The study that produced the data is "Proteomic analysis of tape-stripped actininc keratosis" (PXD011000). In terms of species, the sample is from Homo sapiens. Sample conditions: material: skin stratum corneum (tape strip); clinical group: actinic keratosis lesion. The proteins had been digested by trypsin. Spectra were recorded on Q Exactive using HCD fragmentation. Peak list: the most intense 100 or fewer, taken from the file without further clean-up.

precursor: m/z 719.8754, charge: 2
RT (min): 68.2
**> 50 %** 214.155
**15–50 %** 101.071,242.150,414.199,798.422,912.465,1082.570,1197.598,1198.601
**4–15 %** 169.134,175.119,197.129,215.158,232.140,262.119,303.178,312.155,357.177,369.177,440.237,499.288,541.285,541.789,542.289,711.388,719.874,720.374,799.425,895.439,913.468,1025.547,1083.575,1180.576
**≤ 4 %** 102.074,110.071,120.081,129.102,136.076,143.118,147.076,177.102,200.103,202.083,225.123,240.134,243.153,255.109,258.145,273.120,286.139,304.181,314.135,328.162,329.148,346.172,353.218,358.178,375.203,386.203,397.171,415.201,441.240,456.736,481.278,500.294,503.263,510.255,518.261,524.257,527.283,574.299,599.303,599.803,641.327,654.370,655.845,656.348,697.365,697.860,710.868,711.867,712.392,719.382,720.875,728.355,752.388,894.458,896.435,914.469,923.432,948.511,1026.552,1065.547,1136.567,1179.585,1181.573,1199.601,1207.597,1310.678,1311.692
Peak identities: 214.155: a2; 101.071: a1; 912.465: y9; 1197.598: y12; 242.150: b2; 414.199: b4; 1198.601: y12 M+1; 1082.570: y11; 798.422: y8; 541.285: y5; 913.468: y9 M+1; 357.177: b3; 711.388: y7; 719.874: precursor²⁺; 720.374: precursor²⁺ M+1; 303.178: y3; 232.140: y2; 440.237: y4; 1083.575: y11 M+1; 215.158: a2 M+1; 499.288: a5; 175.119: y1; 542.289: y5 M+1; 799.425: y8 M+1; 1180.576: y12-NH3; 1025.547: y10; 895.439: y9-NH3; 286.139: int(LDG); 599.303: y12²⁺; 527.283: b5; 712.392: y7 M+1; 655.845: y13²⁺; 415.201: b4 M+1; 654.370: y6; 110.071: Imm-H; 1199.601: y12 M+2; 1310.678: y13; 258.145: int(SGI); 456.736: y9²⁺; 1181.573: y12-NH3 M+1; 1179.585: y12-H2O; 243.153: b2 M+1; 358.178: b3 M+1; 1065.547: y11-NH3; 1026.552: y10 M+1; 202.083: int(NS); 896.435: y9-NH3 M+1; 441.240: y4 M+1; 894.458: y9-H2O; 914.469: y9 M+2; 1311.692: y13 M+1; 641.327: b6; 710.868: precursor-H2O²⁺; 720.875: precursor²⁺ M+2; 656.348: y13²⁺ M+1; 1207.597: b12; 599.803: y12²⁺ M+1; 1136.567: b11; 728.355: b7; 102.074: a1 M+1; 240.134: int(SGI-H2O); 500.294: a5 M+1; 524.257: y5-NH3; 386.203: a4; 304.181: y3 M+1
Sequences that fit: {"[+57.0215]-ALDGINSGITHAGR": 0.70}